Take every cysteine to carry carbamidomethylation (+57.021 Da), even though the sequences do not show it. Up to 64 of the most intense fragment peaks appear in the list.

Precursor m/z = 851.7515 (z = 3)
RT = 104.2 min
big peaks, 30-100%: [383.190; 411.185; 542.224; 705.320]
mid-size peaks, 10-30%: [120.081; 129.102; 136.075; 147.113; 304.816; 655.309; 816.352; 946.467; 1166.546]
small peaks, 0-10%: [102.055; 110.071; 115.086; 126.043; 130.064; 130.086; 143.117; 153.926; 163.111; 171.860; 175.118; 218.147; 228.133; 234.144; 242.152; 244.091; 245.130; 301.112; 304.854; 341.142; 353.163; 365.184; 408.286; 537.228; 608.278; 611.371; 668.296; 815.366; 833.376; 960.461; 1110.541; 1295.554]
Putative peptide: QEGLMIASSLLNEGYLQPAGDMSK picked at isotope +1 [85%] or Q[+0.9840]EGLMIASSLLNEGYLQPAGDMSK [5%]
Chemical formula: C109H178N28O38S2 | Calculated monoisotopic mass: 2551.2298 Da | Matched intensity: 70% | Cleavages seen: 8 of 23 | Species: Homo sapiens | Observed mass: 2552.233 Da (M+1 peak) | Stretches of unproven order: Q1-E13, G14-Y15, P18-A19, G20-D21
Matched peaks (first sequence): y7 at 705.320; b4-17 at 411.185; b5-17 at 542.224; immonium Y at 136.075; y1-18 at 129.102; y8-17 at 816.352; y9 at 946.467; y1 at 147.113; y11 at 1166.546; b6-17 at 655.309; immonium E at 102.055; internal PAGD at 341.142; y5 at 537.228; y8-18 at 815.366; y21-18^2 at 1110.541; y8 at 833.376; y3 at 365.184; y7^2 at 353.163; y2 at 234.144; internal NE at 244.091; internal LN at 228.133; internal NEG at 301.112; internal LM at 245.130; y1-17 at 130.086

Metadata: The material is from Homo sapiens. Enzyme used for proteolysis: trypsin. Tandem mass spectra were obtained by HCD.